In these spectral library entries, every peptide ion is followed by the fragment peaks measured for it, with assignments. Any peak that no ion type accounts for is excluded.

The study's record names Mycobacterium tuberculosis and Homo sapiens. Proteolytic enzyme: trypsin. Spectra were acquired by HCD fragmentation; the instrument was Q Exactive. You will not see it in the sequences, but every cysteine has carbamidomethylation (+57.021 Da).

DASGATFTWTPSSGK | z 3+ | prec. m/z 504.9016
120.08=504 <imm(F)>
129.10=275 <y1-18>
130.09=116 <y1-17>
145.06=188 <internal SG>
147.11=157 <y1>
155.08=76 <internal AT-18>
157.10=81 <internal PS-28>
159.08=780 <a2>
159.09=582 <imm(W)>
173.09=82 <internal AT>
185.09=90 <internal PS>
187.07=313 <b2>
204.13=140 <y2>
216.10=154 <internal ASG>
221.13=127 <internal TF-28>
238.13=100 <y5^2>
249.12=106 <internal TF>
254.11=89 <internal PSS-18>
260.14=77 <internal TW-28>
272.12=78 <internal PSS>
288.13=76 <internal TW>
291.16=275 <y3>
378.20=218 <y4>
457.24=120 <y5-18>
475.25=999 <y5>
558.29=93 <y6-18>
576.30=427 <y6>
762.37=121 <y7>
863.42=87 <y8>
Posterior probability: 99%

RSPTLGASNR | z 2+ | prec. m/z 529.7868
112.09=275 <imm(R-17)>
157.11=276 <y1-18>
158.09=172 <y1-17>
175.12=466 <y1>
185.09=59 <internal SP>
216.14=107 <a2>
227.11=211 <b2-17>
244.14=188 <b2>
272.13=121 <y2-17>
359.16=60 <y3-17>
408.22=72 <y8^2>
442.24=74 <b4>
504.25=183 <y5>
520.78=419 <parent-18^2>
521.27=999 <parent-17^2>
555.32=101 <b5>
612.34=170 <b6>
617.33=138 <y6>
655.39=136 <a7>
683.38=165 <b7>
718.38=108 <y7>
742.42=64 <a8>
770.41=114 <b8>
798.41=57 <y8-17>
815.43=554 <y8>
856.46=81 <a9>
884.45=231 <b9>
885.45=117 <y9-17>
902.46=447 <y9>
Posterior probability: 99%

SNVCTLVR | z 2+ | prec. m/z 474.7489
133.04=58 <imm(C(cam))>
158.09=44 <y1-17>
174.09=117 <a2>
175.12=362 <y1>
184.07=32 <b2-18>
185.06=201 <b2-17>
202.08=990 <b2>
215.14=44 <internal TL>
244.07=39 <internal CT-18>
257.16=89 <y2-17>
260.11=38 <internal VC>
262.08=45 <internal CT>
274.19=125 <y2>
284.12=119 <b3-17>
301.15=182 <b3>
357.16=60 <internal CTL-18>
370.24=40 <y3-17>
375.17=74 <internal CTL>
387.27=151 <y3>
488.32=637 <y4>
630.34=41 <y5-18>
631.32=60 <y5-17>
648.35=999 <y5>
747.42=557 <y6>
844.43=31 <y7-17>
Posterior probability: 99%